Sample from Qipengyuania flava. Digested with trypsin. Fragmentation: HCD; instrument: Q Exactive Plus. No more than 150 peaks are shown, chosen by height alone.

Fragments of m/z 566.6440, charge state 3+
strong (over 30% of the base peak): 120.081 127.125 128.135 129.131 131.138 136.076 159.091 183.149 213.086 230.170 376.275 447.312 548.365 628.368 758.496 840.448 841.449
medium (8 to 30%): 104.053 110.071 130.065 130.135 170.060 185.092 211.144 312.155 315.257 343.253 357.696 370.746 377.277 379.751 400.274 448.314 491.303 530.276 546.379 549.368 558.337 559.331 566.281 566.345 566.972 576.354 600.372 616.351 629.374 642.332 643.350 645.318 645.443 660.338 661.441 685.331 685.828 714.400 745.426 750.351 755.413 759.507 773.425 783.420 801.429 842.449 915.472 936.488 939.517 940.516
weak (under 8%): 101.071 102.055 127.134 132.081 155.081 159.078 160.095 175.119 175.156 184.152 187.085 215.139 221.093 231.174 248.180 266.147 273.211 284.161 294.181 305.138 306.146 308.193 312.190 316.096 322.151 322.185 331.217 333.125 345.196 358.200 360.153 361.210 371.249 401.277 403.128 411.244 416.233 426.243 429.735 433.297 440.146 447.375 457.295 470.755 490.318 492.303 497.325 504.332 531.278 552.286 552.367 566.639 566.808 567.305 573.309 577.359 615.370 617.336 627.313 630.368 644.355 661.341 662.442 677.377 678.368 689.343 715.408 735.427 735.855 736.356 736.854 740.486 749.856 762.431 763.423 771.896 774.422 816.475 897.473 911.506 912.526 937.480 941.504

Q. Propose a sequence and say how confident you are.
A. [+229.1629]-DVESLYWEAK[+229.1629] - 99%

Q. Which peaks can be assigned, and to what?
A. y1 (376.275), y2 (447.312), y3 (576.354), y4 (762.431), b1 (345.196), b3 (573.309), b4 (660.338), b5 (773.425), b6 (936.488), y3-H2O (558.337), y3-NH3 (559.331), b4-H2O (642.332), b5-H2O (755.413), a5 (745.426), precursor+++ (566.639), imm(E) (102.055), imm(Y) (136.076), imm(W) (159.091), cleaved tag (230.170), reporter ion (127.125), reporter ion (127.134), reporter ion (128.135), reporter ion (129.131), reporter ion (130.135), reporter ion (131.138), imm(W) isotope (160.095), cleaved tag isotope (231.174), y1 isotope (377.277), y2 isotope (448.314), y3 isotope (577.359), b4 isotope (661.341), b5 isotope (774.422)
Probably co-isolated: [+229.1629]-IGPMPDVPLTAK[+229.1629], 3+, precursor 566.34. Ions: b2 (400.274), b3 (497.325), b4 (628.368), y4 (661.441), y5 (758.496), b6 (840.448), b7 (939.517)